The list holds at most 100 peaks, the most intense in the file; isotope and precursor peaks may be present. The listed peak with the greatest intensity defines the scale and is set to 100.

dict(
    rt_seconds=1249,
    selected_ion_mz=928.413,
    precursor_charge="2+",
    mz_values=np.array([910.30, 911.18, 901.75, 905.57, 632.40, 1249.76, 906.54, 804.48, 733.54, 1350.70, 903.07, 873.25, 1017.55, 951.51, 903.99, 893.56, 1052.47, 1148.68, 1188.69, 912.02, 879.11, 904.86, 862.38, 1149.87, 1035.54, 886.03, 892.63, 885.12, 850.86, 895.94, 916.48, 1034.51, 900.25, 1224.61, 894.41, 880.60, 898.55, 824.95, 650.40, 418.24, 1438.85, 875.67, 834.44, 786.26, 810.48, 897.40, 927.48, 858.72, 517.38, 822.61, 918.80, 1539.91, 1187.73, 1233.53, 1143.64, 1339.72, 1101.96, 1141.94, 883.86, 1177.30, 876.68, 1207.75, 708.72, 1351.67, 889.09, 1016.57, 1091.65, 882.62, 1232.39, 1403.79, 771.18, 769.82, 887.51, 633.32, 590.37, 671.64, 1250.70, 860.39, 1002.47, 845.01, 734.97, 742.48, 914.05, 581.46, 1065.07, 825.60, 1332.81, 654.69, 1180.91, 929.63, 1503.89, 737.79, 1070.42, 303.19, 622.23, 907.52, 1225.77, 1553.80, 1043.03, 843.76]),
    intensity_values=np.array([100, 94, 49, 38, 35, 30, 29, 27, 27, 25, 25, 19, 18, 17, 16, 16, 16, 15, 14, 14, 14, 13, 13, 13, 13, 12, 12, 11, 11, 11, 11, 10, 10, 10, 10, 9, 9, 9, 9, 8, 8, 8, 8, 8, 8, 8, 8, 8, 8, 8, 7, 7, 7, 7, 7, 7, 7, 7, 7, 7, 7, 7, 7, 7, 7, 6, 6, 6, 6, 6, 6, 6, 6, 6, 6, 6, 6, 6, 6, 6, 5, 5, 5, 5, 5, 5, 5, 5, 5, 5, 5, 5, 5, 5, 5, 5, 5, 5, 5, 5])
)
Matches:
- STESTTTNETATDVDQR - high
Backbone bonds with an ion: 12 of 16
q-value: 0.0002
From protein: ABC transporter permease (JK351_11670, A0A8T5CD06)
Stretches of unproven order: E3-T5, N8-E9, Q16-R17
Peak annotations: y2 at 303.19 | y3 at 418.24 | y4 at 517.38 | y5 at 632.40 | y5 13C at 633.32 | y6 at 733.54 | y7 at 804.48 | y15²⁺ at 834.44 | y16²⁺ at 885.12 | y8-H2O at 887.51 | y8 at 905.57 | b9 at 951.51 | y9-H2O at 1016.57 | y9-NH3 at 1017.55 | y9 or b10-H2O at 1034.51 | b10-NH3 at 1035.54 | b10 at 1052.47 | y10 at 1148.68 | y10 13C at 1149.87 | b12 at 1224.61 | b12 13C at 1225.77 | y11 at 1249.76 | y11 13C at 1250.70 | b13 at 1339.72 | y12 at 1350.70 | y12 13C at 1351.67 | b14 at 1438.85 | b15 at 1553.80

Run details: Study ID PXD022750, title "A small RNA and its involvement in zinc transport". The sample was taken from Haloferax volcanii. Recorded for this sample: strain: H66; genotype: wild type; material: cells; extract: cytosolic fraction; medium: Hv-Ca medium with uracil; time: exponential phase (OD650 0.6-0.74). enzyme=trypsin. Data were collected with CID fragmentation on LTQ Orbitrap Velos. Fragments were measured at unit resolution, so match them within 0.5 m/z.